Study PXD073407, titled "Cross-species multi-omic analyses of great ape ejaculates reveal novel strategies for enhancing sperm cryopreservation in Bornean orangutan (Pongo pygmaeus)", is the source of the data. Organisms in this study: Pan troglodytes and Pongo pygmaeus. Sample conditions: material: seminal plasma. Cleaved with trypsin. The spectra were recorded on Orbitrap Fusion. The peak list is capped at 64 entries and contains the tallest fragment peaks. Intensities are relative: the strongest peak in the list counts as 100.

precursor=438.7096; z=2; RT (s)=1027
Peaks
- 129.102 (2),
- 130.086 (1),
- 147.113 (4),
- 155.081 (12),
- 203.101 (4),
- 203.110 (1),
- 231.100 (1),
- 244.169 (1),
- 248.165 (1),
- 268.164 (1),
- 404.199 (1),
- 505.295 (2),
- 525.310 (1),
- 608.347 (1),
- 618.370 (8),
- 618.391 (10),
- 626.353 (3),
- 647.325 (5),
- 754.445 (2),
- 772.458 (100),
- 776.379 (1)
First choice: TEEIC(cam)PK [45%] / anything else [55%]
Neutral mass: 875.405 Da
Ions assigned: y1-H2O 129.102, y1-NH3 130.086, y1 147.113, a2 203.101, b2 231.100, y2 244.169, y3 404.199